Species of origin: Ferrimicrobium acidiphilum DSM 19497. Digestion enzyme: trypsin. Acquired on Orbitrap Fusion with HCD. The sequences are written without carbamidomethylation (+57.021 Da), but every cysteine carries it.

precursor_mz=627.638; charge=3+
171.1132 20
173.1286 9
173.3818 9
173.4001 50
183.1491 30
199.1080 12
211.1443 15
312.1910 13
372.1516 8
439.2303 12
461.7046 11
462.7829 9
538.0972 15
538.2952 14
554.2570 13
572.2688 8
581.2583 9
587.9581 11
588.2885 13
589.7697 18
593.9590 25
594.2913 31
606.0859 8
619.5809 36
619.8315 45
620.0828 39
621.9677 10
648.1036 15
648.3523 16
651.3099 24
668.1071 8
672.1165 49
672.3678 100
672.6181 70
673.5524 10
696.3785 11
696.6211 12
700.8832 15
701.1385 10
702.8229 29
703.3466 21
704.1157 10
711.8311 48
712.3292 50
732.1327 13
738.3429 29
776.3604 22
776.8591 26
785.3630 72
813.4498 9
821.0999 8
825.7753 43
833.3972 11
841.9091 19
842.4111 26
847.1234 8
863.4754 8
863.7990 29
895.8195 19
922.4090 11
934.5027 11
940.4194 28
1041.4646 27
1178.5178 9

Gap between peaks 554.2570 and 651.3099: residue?
With a residue mass of 97.0528, proline (P) matches the gap of 97.0529.

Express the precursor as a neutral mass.
The calculation (m/z − 1.00728) × 3 returns 1879.892 Da.

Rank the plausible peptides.
1. TPIFPFHTW[+15.9949]SPDTYR, 90%

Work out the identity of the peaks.
171.1132  a2
199.1080  b2
312.1910  b3
439.2303  y3
461.7046  y7-H2O(2+)
538.2952  b5-H2O
554.2570  y4
581.2583  y9-NH3(2+)
589.7697  y9(2+)
593.9590  y14(3+)
594.2913  y14(3+) 13C
621.9677  parent-NH3(3+)
651.3099  y5
702.8229  y11-H2O(2+)
711.8311  y11(2+)
712.3292  y11(2+) 13C
738.3429  y6
776.3604  y12-H2O(2+)
776.8591  y12-NH3(2+)
785.3630  y12(2+)
833.3972  y13-NH3(2+)
841.9091  y13(2+)
842.4111  y13(2+) 13C
922.4090  y7-H2O
940.4194  y7
1041.4646  y8
1178.5178  y9